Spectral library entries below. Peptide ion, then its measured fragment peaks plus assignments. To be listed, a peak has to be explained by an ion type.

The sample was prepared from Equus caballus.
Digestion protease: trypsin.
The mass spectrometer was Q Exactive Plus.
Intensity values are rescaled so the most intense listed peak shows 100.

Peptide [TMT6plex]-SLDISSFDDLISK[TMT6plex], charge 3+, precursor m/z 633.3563
Masse 120.081 Int. 63 <imm(F)> | Masse 147.076 Int. 2 <internal SS-CO> | Masse 173.128 Int. 9 <internal IS-CO> | Masse 175.071 Int. 2 <internal SS> | Masse 183.113 Int. 2 <internal IS-H2O> | Masse 201.123 Int. 9 <internal IS>
Masse 207.112 Int. 12 <internal SF-CO> | Masse 229.118 Int. 3 <internal LD> | Masse 230.170 Int. 22 <tag ion> | Masse 231.061 Int. 2 <internal DD> | Masse 235.107 Int. 7 <internal SF> | Masse 263.103 Int. 7 <internal FD>
Masse 316.151 Int. 3 <internal DIS> | Masse 317.202 Int. 5 <b1> | Masse 350.135 Int. 4 <internal SFD> | Masse 376.275 Int. 26 <y1> | Masse 378.129 Int. 11 <internal FDD> | Masse 402.290 Int. 3 <a2>
Masse 430.284 Int. 5 <b2> | Masse 437.167 Int. 2 <internal SSFD> | Masse 463.307 Int. 100 <y2> | Masse 465.162 Int. 3 <internal SFDD> | Masse 545.313 Int. 46 <b3> | Masse 576.391 Int. 40 <y3>
Masse 630.398 Int. 2 <a4> | Masse 658.396 Int. 21 <b4> | Masse 689.470 Int. 3 <y4> | Masse 727.418 Int. 8 <b5-H2O> | Masse 745.428 Int. 18 <b5> | Masse 814.449 Int. 16 <b6-H2O>
Masse 832.461 Int. 15 <b6> | Masse 919.522 Int. 2 <y6> | Masse 1094.558 Int. 4 <b8> | Masse 1209.581 Int. 30 <b9>
ID confidence: almost certain, 99%

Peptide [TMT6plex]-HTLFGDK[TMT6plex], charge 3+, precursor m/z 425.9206
Masse 110.071 Int. 28 <imm(H)> | Masse 120.081 Int. 74 <imm(F)> | Masse 184.118 Int. 8 <b1(2+)> | Masse 225.637 Int. 7 <b2-H2O(2+)> | Masse 230.170 Int. 100 <tag ion> | Masse 234.641 Int. 9 <b2(2+)>
Masse 339.232 Int. 5 <a1> | Masse 367.228 Int. 21 <b1> | Masse 376.275 Int. 44 <y1> | Masse 393.229 Int. 5 <b5(2+)> | Masse 450.266 Int. 9 <b2-H2O> | Masse 468.276 Int. 18 <b2>
Masse 491.305 Int. 7 <y2> | Masse 548.324 Int. 26 <y3> | Masse 563.347 Int. 4 <b3-H2O> | Masse 581.361 Int. 6 <b3> | Masse 695.394 Int. 13 <y4>
ID confidence: almost certain, 99%

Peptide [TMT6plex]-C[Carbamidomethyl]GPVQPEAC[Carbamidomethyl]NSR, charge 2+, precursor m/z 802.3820
Masse 101.071 Int. 8 <imm(Q)> | Masse 112.087 Int. 5 <imm(R-NH3)> | Masse 175.119 Int. 20 <y1> | Masse 230.170 Int. 100 <tag ion> | Masse 362.206 Int. 13 <a1> | Masse 390.200 Int. 19 <b1>
Masse 447.218 Int. 11 <b2> | Masse 607.257 Int. 14 <y5> | Masse 615.350 Int. 12 <a4> | Masse 643.340 Int. 13 <b4> | Masse 743.408 Int. 13 <a5> | Masse 771.403 Int. 31 <b5>
Masse 793.377 Int. 7 <precursor-H2O(2+)> | Masse 793.861 Int. 10 <precursor-NH3(2+)> | Masse 816.323 Int. 7 <y7-NH3> | Masse 833.356 Int. 21 <y7> | Masse 961.409 Int. 9 <y8> | Masse 997.474 Int. 6 <b7>
Masse 1214.536 Int. 14 <y11> | Masse 1429.610 Int. 7 <b11>
ID confidence: almost certain, 99%

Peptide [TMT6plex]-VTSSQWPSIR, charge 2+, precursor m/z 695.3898
Masse 101.071 Int. 5 <imm(Q)> | Masse 159.091 Int. 9 <imm(W)> | Masse 175.119 Int. 17 <y1> | Masse 230.170 Int. 100 <tag ion> | Masse 301.246 Int. 10 <a1> | Masse 329.238 Int. 15 <b1>
Masse 430.291 Int. 4 <b2> | Masse 455.264 Int. 5 <y4-NH3> | Masse 472.295 Int. 4 <y4> | Masse 732.416 Int. 15 <b5> | Masse 918.494 Int. 5 <b6> | Masse 1061.536 Int. 8 <y9>
ID confidence: almost certain, 98%